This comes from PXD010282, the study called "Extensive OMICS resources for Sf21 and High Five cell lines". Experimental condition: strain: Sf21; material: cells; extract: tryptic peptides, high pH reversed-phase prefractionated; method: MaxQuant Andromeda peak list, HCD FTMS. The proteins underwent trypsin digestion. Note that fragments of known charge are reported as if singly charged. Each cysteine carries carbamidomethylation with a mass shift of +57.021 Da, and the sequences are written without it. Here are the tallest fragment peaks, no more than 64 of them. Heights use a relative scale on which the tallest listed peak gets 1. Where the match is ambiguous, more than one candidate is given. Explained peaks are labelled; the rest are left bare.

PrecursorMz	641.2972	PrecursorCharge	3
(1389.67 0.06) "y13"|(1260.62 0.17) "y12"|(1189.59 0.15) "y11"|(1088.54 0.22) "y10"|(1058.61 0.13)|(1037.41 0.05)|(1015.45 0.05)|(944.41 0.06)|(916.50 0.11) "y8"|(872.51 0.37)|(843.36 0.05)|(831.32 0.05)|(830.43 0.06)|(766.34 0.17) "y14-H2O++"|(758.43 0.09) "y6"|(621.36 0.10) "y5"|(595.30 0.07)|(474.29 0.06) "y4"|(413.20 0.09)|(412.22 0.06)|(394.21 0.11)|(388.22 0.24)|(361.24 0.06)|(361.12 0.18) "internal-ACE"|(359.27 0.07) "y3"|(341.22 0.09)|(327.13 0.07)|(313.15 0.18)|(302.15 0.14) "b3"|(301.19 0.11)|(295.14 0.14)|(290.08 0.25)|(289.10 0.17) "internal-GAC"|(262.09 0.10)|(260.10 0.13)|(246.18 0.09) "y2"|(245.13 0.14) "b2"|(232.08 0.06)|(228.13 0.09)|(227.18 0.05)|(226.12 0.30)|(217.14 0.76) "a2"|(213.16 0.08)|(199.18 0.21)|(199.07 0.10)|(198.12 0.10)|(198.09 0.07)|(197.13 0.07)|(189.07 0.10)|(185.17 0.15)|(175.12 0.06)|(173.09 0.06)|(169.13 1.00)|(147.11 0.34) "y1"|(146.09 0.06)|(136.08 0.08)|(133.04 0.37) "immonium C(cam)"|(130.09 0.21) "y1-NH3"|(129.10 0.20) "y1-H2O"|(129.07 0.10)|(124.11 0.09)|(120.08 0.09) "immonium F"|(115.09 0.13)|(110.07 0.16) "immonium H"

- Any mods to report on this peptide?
  No reportable modification.

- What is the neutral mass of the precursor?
  A neutral mass of 1920.870 Da follows from (m/z − 1.00728) × 3.

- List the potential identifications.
  IMGACEATGDSAHFDLVK
Conf.: secure, 99%

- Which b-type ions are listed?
  b2 and b3.